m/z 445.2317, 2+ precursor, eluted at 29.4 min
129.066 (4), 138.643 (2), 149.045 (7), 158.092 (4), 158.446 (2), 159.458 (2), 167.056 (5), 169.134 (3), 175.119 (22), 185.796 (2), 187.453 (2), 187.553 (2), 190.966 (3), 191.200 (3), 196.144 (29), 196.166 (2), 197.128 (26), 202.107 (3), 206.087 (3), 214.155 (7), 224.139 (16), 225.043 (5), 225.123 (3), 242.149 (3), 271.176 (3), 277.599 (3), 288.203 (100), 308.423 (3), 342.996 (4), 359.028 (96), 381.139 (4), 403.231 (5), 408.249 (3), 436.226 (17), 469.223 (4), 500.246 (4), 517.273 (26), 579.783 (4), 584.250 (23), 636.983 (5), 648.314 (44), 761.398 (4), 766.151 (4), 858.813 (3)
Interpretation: QLMNDIR (prob. 99%)
Modifications: none
Formula: C36H64N12O12S
Error: +0.1 ppm
Explained intensity: 55%
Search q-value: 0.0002
Taxon: Candidatus Thiodictyon
Precursor neutral mass: 888.449 Da
Stretches of unproven order: none
Peak assignments: 158.092 -> y1-NH3, 175.119 -> y1, 214.155 -> a2, 224.139 -> b2-H2O, 225.123 -> b2-NH3, 242.149 -> b2, 271.176 -> y2-NH3, 288.203 -> y2, 403.231 -> y3, 436.226 -> precursor-H2O(2+), 469.223 -> b4-H2O, 500.246 -> y4-NH3, 517.273 -> y4, 584.250 -> b5-H2O, 648.314 -> y5, 761.398 -> y6

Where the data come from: Species: Candidatus Thiodictyon syntrophicum str. Cad16. Recorded for this sample: strain: Cad16T; genome: GCA_002813775.1; material: cells from in situ dialysis bag culture; medium: autotrophic Pfennig's medium II; setting: Lake Cadagno chemocline, in situ. Cleaved with trypsin. MS/MS on Q Exactive, fragmentation by HCD.